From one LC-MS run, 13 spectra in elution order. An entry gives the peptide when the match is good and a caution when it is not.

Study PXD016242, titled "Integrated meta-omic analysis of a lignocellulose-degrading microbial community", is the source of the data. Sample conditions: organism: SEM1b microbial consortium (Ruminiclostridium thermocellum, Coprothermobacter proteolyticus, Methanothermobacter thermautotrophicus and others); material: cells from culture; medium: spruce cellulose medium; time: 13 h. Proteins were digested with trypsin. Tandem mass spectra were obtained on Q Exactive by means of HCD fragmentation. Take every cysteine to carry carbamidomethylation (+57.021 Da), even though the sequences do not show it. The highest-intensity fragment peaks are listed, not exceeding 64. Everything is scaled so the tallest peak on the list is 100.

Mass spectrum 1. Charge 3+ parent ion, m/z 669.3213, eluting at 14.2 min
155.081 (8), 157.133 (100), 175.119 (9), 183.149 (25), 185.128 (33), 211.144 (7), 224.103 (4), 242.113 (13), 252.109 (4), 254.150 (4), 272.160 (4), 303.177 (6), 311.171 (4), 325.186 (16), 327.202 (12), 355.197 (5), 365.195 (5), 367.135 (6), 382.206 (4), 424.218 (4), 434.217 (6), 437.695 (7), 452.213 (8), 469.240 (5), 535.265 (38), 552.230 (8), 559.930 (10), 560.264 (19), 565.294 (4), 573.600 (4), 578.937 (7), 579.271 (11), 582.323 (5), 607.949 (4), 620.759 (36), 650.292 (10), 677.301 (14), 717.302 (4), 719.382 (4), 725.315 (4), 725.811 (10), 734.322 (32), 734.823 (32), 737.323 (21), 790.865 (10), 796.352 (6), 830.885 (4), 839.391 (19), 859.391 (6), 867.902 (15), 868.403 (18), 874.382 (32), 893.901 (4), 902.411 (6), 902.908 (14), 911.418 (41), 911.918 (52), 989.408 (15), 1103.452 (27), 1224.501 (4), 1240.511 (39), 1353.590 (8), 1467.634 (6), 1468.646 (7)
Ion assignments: y1 (175.119); y3 (303.177); y4 (434.217); y5 (535.265); y6 (650.292); y7 (737.323); y8 (874.382); y8++ (437.695); y9 (989.408); y10 (1103.452); y10++ (552.230); y11 (1240.511); y11++ (620.759); y12 (1353.590); y12++ (677.301); y13 (1467.634); y13++ (734.322); y14++ (790.865); y15++ (839.391); y16++ (867.902); y16+++ (578.937); y17++ (911.418); y17+++ (607.949); b2 (185.128); b3 (272.160); y13-H2O++ (725.315); y13-NH3++ (725.811); y15-NH3++ (830.885); y16-NH3++ (859.391); y17-H2O++ (902.411); y17-NH3++ (902.908); b3-H2O (254.150); b4-H2O (311.171); a2 (157.133); internal GP (155.081); internal PI-CO (183.149); internal PI (211.144); internal SGP-H2O (224.103); internal SGP (242.113); internal HN (252.109); internal PIN (325.186); internal LSGP (355.197); internal NIH (365.195); internal HND (367.135); internal GPIN (382.206); y16+++ M+1 (579.271); y13++ M+1 (734.823); y16++ M+1 (868.403); y17++ M+1 (911.918); y13 M+1 (1468.646)
Candidate: ALSGPINIHNDHSDTMGAR
Match probability: 0.99
Theoretical neutral mass: 2004.9436 Da

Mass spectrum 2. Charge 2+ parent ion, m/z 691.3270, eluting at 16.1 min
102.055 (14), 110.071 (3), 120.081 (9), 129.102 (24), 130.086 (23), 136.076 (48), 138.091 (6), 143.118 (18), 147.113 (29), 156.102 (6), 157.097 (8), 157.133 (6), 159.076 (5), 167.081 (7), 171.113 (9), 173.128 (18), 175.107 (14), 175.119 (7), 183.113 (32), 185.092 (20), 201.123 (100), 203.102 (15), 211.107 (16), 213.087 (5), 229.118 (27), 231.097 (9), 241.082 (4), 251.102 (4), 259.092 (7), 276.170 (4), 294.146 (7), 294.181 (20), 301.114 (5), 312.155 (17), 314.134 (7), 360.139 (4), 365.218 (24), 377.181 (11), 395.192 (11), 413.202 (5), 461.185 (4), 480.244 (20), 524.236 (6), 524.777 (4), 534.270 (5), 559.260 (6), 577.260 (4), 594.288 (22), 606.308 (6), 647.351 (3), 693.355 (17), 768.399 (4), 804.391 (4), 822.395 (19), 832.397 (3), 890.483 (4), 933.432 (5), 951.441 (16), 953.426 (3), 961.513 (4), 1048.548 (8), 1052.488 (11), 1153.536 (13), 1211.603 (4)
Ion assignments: y1 (147.113); y2 (294.146); y4 (524.236); y8 (953.426); b2 (201.123); y1-H2O (129.102); y1-NH3 (130.086); b2-H2O (183.113); a2 (173.128); E immonium (102.055)
Candidate: SLVESVENTEM(ox)K
Match probability: 0.50
Other contenders: none of these, 0.50
Probably mixed in: GLYSADKLCNIK (2+), giving b2 (171.113); y4 (534.270); y5 (647.351); y8 (961.513); y9 (1048.548); y10 (1211.603)

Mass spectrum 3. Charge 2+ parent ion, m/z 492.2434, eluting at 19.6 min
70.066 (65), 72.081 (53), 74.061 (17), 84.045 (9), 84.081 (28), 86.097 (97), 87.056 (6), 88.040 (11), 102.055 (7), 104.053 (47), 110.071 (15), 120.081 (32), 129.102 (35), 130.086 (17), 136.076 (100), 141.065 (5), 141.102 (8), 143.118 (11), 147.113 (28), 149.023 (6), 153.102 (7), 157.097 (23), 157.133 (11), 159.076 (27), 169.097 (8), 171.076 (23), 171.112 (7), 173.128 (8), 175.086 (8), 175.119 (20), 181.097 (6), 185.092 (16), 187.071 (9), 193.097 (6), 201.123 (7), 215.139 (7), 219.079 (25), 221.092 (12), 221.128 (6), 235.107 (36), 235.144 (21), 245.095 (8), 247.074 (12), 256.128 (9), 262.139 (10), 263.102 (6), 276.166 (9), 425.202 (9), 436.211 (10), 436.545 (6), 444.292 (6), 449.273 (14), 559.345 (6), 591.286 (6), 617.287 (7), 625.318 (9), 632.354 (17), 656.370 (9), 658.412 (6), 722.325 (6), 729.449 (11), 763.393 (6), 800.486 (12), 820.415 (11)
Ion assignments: y1 (175.119); y4 (444.292); y6 (632.354); y7 (763.393); y8 (820.415); b2 (221.092); a2 (193.097); V immonium (72.081); M immonium (104.053); Y immonium (136.076)
Candidate: YGMGMVAVR
Match probability: 0.85
Other contenders: none of these, 0.15
Theoretical neutral mass: 982.4728 Da

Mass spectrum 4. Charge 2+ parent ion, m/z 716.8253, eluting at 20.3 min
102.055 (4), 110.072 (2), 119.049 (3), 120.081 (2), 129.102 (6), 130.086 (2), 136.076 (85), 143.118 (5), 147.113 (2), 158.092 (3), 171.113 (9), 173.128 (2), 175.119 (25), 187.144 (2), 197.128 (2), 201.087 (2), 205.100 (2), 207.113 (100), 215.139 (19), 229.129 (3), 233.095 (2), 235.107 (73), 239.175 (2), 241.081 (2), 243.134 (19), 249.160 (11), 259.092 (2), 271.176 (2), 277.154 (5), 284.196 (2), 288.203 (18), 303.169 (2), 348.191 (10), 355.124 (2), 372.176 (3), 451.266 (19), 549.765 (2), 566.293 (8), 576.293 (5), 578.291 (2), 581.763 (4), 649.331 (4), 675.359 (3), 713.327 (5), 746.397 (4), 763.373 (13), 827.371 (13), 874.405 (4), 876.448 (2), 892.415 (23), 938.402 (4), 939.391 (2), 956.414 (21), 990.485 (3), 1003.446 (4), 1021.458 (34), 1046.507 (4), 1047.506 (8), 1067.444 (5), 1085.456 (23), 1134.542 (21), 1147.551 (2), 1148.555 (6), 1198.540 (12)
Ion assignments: no ion series assigned
Candidate: unassigned
Seems to contain ions of: VALTGNEAVAQAMR (2+), giving b2 (171.113); y1 (175.119); b3 (284.196); y5 (576.293); y6 (675.359); y7 (746.397); y10 (1046.507); y11 (1147.551)

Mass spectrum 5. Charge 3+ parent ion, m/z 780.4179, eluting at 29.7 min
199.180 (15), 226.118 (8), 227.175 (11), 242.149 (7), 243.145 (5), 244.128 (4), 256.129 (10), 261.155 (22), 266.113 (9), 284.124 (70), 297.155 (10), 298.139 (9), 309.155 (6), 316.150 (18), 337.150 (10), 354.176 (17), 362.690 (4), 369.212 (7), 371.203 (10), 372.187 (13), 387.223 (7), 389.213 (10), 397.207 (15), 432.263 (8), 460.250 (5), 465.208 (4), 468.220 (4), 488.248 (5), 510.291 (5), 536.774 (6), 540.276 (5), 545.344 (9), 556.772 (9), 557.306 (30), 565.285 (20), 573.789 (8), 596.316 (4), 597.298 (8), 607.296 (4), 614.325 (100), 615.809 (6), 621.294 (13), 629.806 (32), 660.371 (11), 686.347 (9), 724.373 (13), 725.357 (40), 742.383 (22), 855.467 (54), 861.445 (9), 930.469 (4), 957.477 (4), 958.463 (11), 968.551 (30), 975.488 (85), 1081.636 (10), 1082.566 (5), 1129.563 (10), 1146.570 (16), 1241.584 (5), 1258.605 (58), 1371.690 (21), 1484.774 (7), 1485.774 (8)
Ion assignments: no ion series assigned
Candidate: no peptide assigned

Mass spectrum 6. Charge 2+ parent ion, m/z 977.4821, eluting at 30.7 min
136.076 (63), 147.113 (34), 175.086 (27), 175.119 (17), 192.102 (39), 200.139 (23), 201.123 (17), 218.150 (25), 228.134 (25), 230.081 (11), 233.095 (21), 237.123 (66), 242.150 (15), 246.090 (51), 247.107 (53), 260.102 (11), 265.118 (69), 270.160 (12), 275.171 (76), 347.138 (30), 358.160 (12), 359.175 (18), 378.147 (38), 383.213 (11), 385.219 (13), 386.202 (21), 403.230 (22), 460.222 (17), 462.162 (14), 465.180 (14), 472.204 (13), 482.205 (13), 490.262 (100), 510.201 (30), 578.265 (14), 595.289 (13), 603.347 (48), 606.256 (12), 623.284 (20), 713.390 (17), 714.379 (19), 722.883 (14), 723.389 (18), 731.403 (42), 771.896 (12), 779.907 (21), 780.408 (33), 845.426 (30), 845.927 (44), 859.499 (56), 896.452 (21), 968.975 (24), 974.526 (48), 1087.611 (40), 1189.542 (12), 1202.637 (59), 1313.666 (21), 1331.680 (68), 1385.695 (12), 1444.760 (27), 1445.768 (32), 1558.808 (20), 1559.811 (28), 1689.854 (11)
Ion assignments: y1 (147.113); y2 (218.150); y3 (275.171); y4 (403.230); y5 (490.262); y6 (603.347); y7 (731.403); y8 (859.499); y9 (974.526); y10 (1087.611); y11 (1202.637); y12 (1331.680); y13 (1444.760); y13++ (722.883); y14 (1558.808); y14++ (779.907); y15 (1689.854); y15++ (845.426); b2 (265.118); b4 (510.201); b5 (623.284); y2-H2O (200.139); y2-NH3 (201.123); y4-H2O (385.219); y4-NH3 (386.202); y7-H2O (713.390); y7-NH3 (714.379); y12-H2O (1313.666); b2-H2O (247.107); b3-H2O (378.147); b5-NH3 (606.256); a2 (237.123); a4 (482.205); a5 (595.289); precursor-NH3++ (968.975); internal NL (228.134); internal TM (233.095); internal QL (242.150); internal MN (246.090); internal TMN (347.138); internal LED (358.160); internal MNL (359.175); internal TMNL (460.222); internal NLED (472.204); Y immonium (136.076); y13++ M+1 (723.389); y14++ M+1 (780.408); y15++ M+1 (845.927); y13 M+1 (1445.768); y14 M+1 (1559.811)
Candidate: YTMNLEDLDKQLSQGAK
Match probability: 0.99
Theoretical neutral mass: 1952.9513 Da

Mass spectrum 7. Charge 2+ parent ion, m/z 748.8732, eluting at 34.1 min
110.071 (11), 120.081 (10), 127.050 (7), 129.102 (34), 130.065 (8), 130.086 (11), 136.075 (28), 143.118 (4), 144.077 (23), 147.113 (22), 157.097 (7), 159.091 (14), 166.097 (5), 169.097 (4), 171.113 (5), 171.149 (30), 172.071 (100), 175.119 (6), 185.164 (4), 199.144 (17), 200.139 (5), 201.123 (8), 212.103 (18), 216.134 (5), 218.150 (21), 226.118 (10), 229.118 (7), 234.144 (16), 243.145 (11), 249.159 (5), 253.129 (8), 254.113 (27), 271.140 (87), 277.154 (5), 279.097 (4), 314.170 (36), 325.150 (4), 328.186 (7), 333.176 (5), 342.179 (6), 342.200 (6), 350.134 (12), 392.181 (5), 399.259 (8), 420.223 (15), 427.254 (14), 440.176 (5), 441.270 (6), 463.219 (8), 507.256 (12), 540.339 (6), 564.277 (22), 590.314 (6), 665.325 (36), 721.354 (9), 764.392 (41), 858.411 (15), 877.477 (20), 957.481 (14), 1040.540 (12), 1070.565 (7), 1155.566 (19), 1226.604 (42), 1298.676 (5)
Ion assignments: no ion series assigned
Candidate: no confident match

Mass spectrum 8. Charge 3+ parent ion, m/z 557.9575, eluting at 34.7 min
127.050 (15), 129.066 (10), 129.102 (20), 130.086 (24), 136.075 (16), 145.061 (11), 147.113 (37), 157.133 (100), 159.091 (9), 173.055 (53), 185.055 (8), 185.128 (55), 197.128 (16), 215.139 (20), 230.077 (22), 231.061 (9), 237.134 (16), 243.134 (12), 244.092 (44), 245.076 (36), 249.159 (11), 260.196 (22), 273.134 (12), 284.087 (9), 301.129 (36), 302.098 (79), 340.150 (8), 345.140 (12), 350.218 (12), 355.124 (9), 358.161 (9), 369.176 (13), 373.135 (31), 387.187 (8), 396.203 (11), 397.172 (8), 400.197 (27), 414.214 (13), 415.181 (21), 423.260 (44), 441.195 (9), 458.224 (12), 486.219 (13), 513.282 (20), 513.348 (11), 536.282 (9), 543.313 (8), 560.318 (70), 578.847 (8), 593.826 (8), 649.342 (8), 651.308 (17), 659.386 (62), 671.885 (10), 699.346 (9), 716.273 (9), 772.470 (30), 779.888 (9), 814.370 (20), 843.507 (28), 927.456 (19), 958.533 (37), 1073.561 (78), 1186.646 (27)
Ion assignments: y1 (147.113); y2 (260.196); y3 (423.260); y4 (560.318); y5 (659.386); y6 (772.470); y7 (843.507); y8 (958.533); y9 (1073.561); y10 (1186.646); y10++ (593.826); y14++ (779.888); b2 (185.128); b5 (486.219); y1-H2O (129.102); y1-NH3 (130.086); y11-H2O++ (649.342); a2 (157.133); a5 (458.224); internal AG (129.066); internal GD-CO (145.061); internal GD (173.055); internal EL-CO (215.139); internal DD (231.061); internal VH (237.134); internal EL (243.134); internal AGD (244.092); internal DE (245.076); internal HY-CO (273.134); internal GDE-H2O (284.087); internal HY (301.129); internal GDE (302.098); internal DEL-H2O (340.150); internal IVH (350.218); internal DEL (358.161); internal AGDE (373.135); internal VHY (400.197); internal HYI (414.214); internal GDEL (415.181); internal IVHY (513.282); Y immonium (136.075)
Candidate: IAGDELDDAIVHYIK
Match probability: 0.99
Theoretical neutral mass: 1670.8516 Da

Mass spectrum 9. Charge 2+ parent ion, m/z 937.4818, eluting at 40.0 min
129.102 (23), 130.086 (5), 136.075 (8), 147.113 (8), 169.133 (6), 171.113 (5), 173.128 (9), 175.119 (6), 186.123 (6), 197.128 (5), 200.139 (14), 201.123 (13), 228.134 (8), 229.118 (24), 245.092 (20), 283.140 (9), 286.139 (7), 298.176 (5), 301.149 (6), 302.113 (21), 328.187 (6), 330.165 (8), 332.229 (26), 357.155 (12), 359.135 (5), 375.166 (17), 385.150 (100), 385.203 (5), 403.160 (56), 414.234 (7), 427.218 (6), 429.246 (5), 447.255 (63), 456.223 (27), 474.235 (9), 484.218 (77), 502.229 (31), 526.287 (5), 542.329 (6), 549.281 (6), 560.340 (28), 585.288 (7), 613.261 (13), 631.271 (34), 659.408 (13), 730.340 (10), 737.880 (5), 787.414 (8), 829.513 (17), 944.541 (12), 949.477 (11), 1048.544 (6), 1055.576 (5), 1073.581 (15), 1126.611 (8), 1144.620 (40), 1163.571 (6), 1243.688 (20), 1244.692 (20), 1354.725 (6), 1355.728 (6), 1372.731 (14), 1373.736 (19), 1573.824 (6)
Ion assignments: no ion series assigned
Candidate: not identified

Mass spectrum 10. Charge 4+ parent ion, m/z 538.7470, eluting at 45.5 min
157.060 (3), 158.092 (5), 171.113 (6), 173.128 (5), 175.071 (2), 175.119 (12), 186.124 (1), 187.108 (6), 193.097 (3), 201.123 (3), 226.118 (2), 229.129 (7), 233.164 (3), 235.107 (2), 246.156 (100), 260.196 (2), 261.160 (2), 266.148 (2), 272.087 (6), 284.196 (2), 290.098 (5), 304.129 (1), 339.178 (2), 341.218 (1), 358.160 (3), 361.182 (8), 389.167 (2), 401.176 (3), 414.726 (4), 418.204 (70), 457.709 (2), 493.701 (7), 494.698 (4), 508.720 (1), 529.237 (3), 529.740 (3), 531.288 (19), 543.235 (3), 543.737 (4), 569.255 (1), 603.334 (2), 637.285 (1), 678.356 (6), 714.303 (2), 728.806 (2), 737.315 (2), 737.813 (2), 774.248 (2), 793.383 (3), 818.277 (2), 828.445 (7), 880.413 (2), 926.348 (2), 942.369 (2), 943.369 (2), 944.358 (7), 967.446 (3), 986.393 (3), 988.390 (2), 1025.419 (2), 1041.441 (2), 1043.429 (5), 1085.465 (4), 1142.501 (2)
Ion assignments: no ion series assigned
Candidate: unknown

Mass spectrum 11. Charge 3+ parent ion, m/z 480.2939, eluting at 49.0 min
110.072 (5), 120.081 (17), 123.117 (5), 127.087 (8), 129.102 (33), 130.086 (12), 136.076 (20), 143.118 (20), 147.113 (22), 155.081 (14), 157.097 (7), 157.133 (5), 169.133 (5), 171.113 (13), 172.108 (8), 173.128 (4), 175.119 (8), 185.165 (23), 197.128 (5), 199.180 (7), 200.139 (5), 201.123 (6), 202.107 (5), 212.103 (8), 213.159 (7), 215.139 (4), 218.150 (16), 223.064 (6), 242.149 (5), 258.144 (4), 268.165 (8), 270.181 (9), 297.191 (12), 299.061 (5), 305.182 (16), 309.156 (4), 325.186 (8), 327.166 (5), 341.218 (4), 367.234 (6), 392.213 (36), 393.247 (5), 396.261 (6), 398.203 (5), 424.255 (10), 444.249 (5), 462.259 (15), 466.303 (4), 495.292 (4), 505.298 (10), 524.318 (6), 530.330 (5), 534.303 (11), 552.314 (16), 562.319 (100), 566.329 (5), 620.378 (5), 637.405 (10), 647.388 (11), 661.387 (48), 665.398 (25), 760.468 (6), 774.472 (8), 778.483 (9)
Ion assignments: no ion series assigned
Candidate: none found

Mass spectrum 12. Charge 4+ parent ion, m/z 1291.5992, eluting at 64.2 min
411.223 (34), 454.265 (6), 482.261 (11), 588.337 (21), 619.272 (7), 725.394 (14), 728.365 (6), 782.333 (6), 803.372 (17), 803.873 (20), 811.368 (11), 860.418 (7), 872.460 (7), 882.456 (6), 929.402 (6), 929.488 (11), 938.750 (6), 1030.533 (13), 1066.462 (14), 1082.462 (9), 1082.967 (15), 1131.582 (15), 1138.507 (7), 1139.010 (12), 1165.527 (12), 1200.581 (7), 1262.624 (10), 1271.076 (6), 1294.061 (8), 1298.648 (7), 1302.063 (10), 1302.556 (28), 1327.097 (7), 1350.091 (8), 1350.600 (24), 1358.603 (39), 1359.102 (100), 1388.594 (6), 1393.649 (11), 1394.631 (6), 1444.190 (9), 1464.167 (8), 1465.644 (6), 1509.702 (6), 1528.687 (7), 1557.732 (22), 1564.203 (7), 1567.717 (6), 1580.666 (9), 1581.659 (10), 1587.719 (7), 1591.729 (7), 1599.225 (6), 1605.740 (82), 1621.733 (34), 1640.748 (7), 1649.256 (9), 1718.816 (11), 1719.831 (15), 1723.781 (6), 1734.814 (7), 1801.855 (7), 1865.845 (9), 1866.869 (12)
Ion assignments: no ion series assigned
Candidate: unidentified

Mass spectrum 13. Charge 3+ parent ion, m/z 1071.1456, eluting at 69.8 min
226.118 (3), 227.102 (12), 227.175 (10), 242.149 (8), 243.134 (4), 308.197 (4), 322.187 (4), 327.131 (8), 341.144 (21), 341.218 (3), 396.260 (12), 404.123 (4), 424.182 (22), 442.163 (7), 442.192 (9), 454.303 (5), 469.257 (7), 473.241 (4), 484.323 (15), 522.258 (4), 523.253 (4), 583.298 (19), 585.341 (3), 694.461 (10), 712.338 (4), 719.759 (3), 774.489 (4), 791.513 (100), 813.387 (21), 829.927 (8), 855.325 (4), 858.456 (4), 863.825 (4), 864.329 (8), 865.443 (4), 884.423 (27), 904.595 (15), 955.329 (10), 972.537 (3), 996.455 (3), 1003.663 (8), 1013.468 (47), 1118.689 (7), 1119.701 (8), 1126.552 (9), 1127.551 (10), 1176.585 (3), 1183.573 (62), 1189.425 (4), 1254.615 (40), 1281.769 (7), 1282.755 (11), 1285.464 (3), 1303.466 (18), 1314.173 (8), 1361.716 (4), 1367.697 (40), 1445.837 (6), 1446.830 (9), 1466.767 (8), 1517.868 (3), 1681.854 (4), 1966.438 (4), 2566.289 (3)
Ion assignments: no ion series assigned
Candidate: no reliable match